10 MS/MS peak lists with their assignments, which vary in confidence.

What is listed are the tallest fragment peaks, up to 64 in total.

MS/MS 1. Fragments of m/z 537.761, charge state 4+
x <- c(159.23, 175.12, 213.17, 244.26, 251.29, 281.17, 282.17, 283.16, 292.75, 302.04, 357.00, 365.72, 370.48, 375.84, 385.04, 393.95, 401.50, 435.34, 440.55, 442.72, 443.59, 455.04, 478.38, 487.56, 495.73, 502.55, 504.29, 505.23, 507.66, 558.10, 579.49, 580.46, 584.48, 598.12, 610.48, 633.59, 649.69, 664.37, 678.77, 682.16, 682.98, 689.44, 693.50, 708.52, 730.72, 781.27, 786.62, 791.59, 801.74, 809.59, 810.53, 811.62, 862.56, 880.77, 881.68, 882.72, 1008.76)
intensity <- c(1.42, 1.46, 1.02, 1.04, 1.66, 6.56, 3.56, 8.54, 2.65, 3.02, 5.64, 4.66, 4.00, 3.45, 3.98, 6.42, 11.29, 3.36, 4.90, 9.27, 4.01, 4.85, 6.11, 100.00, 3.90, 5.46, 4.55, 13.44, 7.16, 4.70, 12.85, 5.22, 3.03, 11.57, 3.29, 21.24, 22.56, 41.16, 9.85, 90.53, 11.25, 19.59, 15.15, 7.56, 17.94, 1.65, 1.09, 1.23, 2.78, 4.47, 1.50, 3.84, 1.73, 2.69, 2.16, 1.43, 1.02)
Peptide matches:
- ASGDKETPPAEGEGH(cam)EAPIAK (prob. 30%)
- ASGDKETPPAE(cam)GEGHEAPIAK (prob. 20%)
- ASGDKETPPAEGE(cam)GHEAPIAK (prob. 10%)
- ASGDKETPPAEGEGHE(cam)APIAK (prob. 10%)
Positional isomers that this scan does not fully resolve.
Fragment ions, assuming the first: y14^3+ = 487.56 | y9^2+ = 505.23 | y11^2+ = 598.12 | y6-H2O = 610.48 | y12^2+ = 633.59 | y13^2+ = 682.16 | b7 = 689.44 | y20^3+ = 693.50 | y14^2+ = 730.72

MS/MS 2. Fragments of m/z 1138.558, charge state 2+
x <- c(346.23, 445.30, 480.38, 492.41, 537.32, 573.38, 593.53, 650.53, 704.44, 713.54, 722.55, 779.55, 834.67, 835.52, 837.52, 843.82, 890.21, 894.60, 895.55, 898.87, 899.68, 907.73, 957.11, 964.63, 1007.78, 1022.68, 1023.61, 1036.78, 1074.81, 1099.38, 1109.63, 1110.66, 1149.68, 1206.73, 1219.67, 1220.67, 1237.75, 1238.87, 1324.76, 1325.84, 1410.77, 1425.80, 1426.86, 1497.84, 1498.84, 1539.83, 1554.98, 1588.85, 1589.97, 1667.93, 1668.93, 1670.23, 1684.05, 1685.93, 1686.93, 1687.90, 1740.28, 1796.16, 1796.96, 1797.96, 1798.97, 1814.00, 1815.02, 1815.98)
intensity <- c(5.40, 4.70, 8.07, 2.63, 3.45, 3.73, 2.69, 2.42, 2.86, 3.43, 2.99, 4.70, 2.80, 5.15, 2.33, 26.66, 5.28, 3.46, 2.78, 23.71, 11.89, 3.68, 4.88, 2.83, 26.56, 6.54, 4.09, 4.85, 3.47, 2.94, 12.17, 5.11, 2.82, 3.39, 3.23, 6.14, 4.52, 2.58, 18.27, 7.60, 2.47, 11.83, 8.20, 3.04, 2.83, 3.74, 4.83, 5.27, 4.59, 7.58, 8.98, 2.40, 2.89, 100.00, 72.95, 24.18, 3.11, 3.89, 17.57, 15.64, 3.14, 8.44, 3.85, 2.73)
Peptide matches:
- YVTVQPYTSQSKDE(cam)IGFEK (prob. 25%)
- YVTVQPYTSQSKD(cam)EIGFEK (prob. 20%)
- YVTVQPYTSQSK(cam)DEIGFEK (prob. 15%)
- YVTVQPYTSQSKDEIGFE(cam)K (prob. 5%)
Positional isomers that this scan does not fully resolve.
Fragment ions, assuming the first: b3-H2O = 346.23 | b4-H2O = 445.30 | y4 = 480.38 | b5-H2O = 573.38 | y5 = 593.53 | y12^2+ = 713.54 | y6 = 779.55 | y14^2+ = 843.82 | y7 = 894.60 | y15^2+ = 907.73 | y16^2+ = 957.11 | y17^2+ = 1007.78 | y9 = 1109.63 | y9 13C = 1110.66 | b10-H2O = 1149.68 | y10-H2O = 1219.67 | y10-NH3 = 1220.67 | y11 = 1324.76 | y11 13C = 1325.84 | y12 = 1425.80 | y12 13C = 1426.86 | b13 = 1497.84 | b13 13C = 1498.84 | y13 = 1588.85 | y13 13C = 1589.97 | y14-H2O = 1667.93 | y14-NH3 = 1668.93 | b14 = 1684.05 | y14 = 1685.93 | y14 13C = 1686.93 | b15 = 1796.96 | b15 13C = 1797.96 | y15 = 1814.00 | y15 13C = 1815.02

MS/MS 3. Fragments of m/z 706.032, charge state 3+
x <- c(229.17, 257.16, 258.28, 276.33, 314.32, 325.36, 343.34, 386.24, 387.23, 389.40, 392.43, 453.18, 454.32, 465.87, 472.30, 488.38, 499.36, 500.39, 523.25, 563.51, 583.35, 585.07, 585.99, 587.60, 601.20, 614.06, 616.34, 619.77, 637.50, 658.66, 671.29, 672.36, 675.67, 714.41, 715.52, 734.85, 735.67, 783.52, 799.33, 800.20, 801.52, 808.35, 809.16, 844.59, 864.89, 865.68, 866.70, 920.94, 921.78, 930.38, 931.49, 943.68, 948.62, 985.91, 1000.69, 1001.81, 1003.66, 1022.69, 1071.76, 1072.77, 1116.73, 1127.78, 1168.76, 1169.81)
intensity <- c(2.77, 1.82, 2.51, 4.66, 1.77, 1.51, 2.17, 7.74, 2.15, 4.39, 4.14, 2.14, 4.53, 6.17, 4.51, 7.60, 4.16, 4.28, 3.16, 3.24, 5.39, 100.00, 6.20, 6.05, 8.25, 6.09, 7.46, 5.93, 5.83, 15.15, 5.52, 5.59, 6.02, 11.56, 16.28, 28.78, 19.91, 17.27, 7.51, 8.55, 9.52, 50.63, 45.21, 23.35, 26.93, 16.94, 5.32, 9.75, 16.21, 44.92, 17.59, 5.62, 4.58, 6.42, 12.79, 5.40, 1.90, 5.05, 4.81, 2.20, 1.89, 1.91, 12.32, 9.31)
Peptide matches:
- (ac)-VQDSEISFPAGVEVQVLEK (prob. 85%)
Fragment ions: y2-H2O = 258.28 | y2 = 276.33 | y3 = 389.40 | b4-H2O = 454.32 | b4 = 472.30 | y4 = 488.38 | b9^2+ = 523.25 | b5-H2O = 583.35 | y11^2+ = 585.07 | b11^2+ = 587.60 | b5 = 601.20 | y5 = 616.34 | y12^2+ = 658.66 | b6 = 714.41 | y6 = 715.52 | b7-H2O = 783.52 | b7 = 801.52 | y7 = 844.59 | b16^2+ = 864.89 | b17^2+ = 920.94 | y8 = 943.68 | b8 = 948.62 | y9 = 1000.69 | y9 13C = 1001.81 | y10 = 1071.76 | y10 13C = 1072.77 | b10 = 1116.73 | y11 = 1168.76 | y11 13C = 1169.81

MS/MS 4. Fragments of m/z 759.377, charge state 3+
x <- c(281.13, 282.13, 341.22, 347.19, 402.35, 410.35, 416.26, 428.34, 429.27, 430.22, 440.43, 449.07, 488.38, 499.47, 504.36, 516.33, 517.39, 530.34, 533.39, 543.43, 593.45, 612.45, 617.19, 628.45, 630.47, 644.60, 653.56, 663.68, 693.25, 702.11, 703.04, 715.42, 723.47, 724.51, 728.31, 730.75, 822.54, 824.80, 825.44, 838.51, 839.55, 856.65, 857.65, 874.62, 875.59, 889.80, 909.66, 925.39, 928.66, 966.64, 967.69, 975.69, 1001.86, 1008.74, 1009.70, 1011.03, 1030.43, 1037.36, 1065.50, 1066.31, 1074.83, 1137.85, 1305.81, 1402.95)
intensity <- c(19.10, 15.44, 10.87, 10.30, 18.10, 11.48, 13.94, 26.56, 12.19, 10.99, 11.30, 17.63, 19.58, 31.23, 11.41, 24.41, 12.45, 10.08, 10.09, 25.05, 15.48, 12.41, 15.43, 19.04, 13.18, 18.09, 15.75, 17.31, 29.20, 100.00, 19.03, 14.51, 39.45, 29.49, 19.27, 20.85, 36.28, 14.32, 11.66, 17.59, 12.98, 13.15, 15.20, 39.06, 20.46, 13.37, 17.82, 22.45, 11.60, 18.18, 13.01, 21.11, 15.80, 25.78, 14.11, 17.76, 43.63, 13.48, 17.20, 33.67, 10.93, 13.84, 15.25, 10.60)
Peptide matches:
- KASGD(cam)KETPPAEGEGHEAPIAK (prob. 25%)
- KASGDKE(cam)TPPAEGEGHEAPIAK (prob. 15%)
- (cam)-KASGDKETPPAEGEGHEAPIAK (prob. 15%)
- KASGDK(cam)ETPPAEGEGHEAPIAK (prob. 10%)
Positional isomers that this scan does not fully resolve.
Fragment ions, assuming the first: y4-H2O = 410.35 | y4 = 428.34 | a5 = 488.38 | y5 = 499.47 | b5 = 516.33 | y6 = 628.45 | y13^2+ = 653.56 | b13^2+ = 663.68 | y14^2+ = 702.11 | y8 = 822.54 | b8 = 874.62 | b8 13C = 875.59 | b17^2+ = 889.80 | y10 = 1008.74 | y10 13C = 1009.70 | b20^2+ = 1030.43 | y21^2+ = 1074.83 | y13 = 1305.81

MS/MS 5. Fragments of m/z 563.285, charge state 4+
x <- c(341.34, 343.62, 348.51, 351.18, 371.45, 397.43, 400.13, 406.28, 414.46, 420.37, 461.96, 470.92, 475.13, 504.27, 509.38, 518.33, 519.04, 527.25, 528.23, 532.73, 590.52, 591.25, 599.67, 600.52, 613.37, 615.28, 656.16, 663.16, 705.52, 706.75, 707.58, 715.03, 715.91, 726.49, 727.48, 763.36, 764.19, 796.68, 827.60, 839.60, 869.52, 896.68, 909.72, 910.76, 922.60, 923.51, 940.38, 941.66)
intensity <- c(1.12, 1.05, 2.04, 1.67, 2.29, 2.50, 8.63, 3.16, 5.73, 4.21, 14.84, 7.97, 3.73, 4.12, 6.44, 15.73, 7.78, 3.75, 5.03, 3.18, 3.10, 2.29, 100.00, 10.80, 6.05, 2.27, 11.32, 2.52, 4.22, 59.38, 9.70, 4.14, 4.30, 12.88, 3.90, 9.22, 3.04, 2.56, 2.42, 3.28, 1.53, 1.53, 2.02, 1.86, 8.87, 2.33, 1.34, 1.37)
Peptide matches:
- RSS(ph)SDLITLPATTPPC(cam)PTKK (prob. 30%)
- RS(ph)SSDLITLPATTPPC(cam)PTKK (prob. 30%)
- RSSS(ph)DLITLPATTPPC(cam)PTKK (prob. 25%)
Positional isomers that this scan does not fully resolve.
Fragment ions, assuming the first: b7-H3PO4^2+ = 371.45 | b4-H3PO4 or y11^3+ = 400.13 | b9-H2O^2+ = 518.33 | y11^2+ = 599.67 | y5-H2O = 615.28 | y12^2+ = 656.16 | y13^2+ = 706.75 | b6 = 726.49 | b6 13C = 727.48 | y14^2+ = 763.36 | y7 = 827.60 | b8 = 940.38

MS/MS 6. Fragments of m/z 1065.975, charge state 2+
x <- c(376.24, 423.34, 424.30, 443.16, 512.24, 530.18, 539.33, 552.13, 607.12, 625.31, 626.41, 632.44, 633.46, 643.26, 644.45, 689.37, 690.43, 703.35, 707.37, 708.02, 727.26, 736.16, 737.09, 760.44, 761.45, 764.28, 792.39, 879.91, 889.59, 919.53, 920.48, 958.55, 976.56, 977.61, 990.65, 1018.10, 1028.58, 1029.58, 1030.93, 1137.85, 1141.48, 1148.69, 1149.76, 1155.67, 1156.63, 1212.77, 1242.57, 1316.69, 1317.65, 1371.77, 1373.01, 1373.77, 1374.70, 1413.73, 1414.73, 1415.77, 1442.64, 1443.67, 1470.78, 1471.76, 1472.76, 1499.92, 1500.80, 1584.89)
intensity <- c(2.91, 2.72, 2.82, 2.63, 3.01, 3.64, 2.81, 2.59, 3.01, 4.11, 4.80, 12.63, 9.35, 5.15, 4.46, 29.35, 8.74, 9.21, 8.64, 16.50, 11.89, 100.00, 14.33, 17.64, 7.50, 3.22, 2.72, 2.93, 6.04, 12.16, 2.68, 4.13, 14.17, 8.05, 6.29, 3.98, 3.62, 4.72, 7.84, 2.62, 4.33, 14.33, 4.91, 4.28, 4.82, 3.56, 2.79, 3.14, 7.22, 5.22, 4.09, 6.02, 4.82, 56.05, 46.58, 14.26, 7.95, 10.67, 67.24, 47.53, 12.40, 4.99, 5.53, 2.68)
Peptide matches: unassigned

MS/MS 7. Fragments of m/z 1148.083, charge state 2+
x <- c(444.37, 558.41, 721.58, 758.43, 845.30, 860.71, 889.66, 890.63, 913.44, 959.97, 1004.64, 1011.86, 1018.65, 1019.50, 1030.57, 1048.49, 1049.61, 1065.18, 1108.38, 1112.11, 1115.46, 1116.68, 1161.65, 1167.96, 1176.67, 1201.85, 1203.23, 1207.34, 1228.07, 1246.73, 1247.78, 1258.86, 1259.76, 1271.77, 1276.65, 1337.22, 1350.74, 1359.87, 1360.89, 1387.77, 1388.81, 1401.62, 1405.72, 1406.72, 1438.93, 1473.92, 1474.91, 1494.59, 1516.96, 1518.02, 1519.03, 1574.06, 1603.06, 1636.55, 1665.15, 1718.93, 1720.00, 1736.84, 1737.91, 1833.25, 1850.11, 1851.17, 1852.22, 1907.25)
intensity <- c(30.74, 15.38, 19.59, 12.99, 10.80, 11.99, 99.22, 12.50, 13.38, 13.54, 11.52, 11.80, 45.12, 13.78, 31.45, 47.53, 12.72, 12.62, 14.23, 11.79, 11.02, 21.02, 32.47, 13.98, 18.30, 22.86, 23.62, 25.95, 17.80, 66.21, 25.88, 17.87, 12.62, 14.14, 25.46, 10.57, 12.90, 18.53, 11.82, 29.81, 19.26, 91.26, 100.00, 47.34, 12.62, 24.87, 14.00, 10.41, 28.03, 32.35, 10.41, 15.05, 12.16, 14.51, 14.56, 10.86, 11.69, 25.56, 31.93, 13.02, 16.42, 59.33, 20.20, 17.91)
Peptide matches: unassigned

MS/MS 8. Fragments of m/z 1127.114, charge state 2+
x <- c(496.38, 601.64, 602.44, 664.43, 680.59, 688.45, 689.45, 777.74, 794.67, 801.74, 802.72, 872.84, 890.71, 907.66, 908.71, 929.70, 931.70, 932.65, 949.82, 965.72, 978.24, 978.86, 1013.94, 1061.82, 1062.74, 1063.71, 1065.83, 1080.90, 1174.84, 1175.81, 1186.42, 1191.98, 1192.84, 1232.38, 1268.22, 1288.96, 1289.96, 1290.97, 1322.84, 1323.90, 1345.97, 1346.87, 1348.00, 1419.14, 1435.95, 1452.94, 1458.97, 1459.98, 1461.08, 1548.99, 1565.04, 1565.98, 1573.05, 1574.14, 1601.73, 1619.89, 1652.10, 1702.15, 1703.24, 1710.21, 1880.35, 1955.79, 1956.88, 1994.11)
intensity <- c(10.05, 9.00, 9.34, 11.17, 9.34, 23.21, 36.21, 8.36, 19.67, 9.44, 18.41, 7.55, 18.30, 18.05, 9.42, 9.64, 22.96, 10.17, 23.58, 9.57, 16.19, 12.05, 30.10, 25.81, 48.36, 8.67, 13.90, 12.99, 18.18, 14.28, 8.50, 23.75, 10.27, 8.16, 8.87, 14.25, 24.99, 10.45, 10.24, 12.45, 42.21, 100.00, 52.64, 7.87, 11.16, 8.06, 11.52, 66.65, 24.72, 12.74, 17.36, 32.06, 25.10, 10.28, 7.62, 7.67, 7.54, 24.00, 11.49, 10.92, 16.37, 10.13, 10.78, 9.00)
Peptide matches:
- NLAGPVEIIGNIMEISN(deam)LLNK (prob. 45%)
- NLAGPVEIIGNIMEISNLLN(deam)K (prob. 40%)
Positional isomers that this scan does not fully resolve.
Fragment ions, assuming the first: y5 = 602.44 | b7-NH3 = 664.43 | y6 = 689.45 | b8-NH3 = 777.74 | b8 = 794.67 | y7 = 802.72 | b9-NH3 = 890.71 | b9 = 907.66 | b9 13C = 908.71 | y8 = 931.70 | y8 13C = 932.65 | y17^2+ = 949.82 | y18^2+ = 978.24 | y19^2+ = 1013.94 | y9 = 1062.74 | y9 13C = 1063.71 | b12-NH3 = 1174.84 | y10 = 1175.81 | b12 = 1191.98 | b12 13C = 1192.84 | y11 = 1289.96 | y11 13C = 1290.97 | b13 = 1322.84 | y12 = 1346.87 | y12 13C = 1348.00 | y13 = 1459.98 | y13 13C = 1461.08 | b15 = 1565.04 | y14 = 1573.05 | y14 13C = 1574.14 | b16 = 1652.10 | y15 = 1702.15 | y15 13C = 1703.24

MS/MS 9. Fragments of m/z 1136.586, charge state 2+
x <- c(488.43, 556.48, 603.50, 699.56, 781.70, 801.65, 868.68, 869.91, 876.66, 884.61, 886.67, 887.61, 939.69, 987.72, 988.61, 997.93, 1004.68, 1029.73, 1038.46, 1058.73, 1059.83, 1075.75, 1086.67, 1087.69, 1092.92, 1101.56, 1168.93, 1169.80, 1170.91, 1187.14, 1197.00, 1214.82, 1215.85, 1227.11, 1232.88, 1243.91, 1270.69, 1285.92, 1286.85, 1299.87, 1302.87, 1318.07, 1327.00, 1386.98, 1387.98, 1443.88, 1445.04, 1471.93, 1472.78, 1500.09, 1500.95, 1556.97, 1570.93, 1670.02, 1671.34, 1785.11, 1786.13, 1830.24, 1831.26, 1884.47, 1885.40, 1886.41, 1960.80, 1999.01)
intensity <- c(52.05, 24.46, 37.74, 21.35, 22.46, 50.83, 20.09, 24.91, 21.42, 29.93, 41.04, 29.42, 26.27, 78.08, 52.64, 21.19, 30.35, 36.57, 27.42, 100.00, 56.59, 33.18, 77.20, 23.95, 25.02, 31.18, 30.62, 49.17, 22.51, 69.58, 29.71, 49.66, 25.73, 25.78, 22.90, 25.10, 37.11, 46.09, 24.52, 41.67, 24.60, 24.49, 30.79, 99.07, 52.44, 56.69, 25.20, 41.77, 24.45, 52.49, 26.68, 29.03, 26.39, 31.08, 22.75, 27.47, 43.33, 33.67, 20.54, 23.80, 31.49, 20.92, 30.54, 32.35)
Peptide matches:
- KQE(cam)NSELSLQAGEVVDVIEK (prob. 35%)
- KQENSE(cam)LSLQAGEVVDVIEK (prob. 20%)
- K(cam)QENSELSLQAGEVVDVIEK (prob. 10%)
Positional isomers that this scan does not fully resolve.
Fragment ions, assuming the first: y4 = 488.43 | y5 = 603.50 | y7 = 801.65 | b7-H2O = 868.68 | b7 = 886.67 | b7 13C = 887.61 | y9 = 987.72 | y9 13C = 988.61 | y10 = 1058.73 | y10 13C = 1059.83 | b9 = 1086.67 | b9 13C = 1087.69 | b10 = 1214.82 | b10 13C = 1215.85 | b11 = 1285.92 | b11 13C = 1286.85 | y12 = 1299.87 | y13 = 1386.98 | y13 13C = 1387.98 | b13 = 1471.93 | b13 13C = 1472.78 | y14 = 1500.09 | y14 13C = 1500.95 | b14 = 1570.93 | b15 = 1670.02 | b16 = 1785.11 | y17 = 1830.24 | y17 13C = 1831.26

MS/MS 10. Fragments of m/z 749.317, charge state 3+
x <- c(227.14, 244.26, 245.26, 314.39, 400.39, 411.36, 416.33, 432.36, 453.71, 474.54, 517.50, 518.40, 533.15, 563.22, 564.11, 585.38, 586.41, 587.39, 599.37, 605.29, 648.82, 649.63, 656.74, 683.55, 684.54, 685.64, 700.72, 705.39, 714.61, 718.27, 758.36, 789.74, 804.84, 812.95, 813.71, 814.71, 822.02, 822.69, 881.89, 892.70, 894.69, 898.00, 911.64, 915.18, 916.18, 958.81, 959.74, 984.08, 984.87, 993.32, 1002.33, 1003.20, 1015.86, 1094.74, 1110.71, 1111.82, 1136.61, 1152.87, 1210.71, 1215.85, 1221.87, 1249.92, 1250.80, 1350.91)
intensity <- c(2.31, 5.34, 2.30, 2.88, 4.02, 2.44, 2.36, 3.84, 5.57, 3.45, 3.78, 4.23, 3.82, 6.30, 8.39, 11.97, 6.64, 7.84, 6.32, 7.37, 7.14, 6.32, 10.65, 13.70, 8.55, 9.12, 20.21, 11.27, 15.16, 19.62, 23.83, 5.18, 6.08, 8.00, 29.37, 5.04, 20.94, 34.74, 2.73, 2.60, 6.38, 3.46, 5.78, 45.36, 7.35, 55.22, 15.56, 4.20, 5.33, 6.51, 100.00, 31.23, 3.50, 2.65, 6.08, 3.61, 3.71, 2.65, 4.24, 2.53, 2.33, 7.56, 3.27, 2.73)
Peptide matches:
- DQSSWQN(deam)SDASQEVGGHQER (prob. 50%)
- DQSSWQ(deam)NSDASQEVGGHQER (prob. 30%)
- DQSSWQNSDASQ(deam)EVGGHQER (prob. 15%)
Positional isomers that this scan does not fully resolve.
Fragment ions, assuming the first: b2-NH3 = 227.14 | b2 = 244.26 | y3 = 432.36 | y10^2+ = 564.11 | y11^2+ = 599.37 | y12^2+ = 656.74 | y6 = 683.55 | y13^2+ = 700.72 | y15-H2O^2+ = 812.95 | y15^2+ = 822.02 | y16^2+ = 915.18 | y17^2+ = 958.81 | y18^2+ = 1002.33

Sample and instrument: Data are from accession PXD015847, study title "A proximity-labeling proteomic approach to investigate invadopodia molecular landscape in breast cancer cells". This one is from Homo sapiens. Protein digestion was performed with trypsin. Recorded on LTQ Orbitrap Velos. Fragment m/z values are accurate only to about 0.5.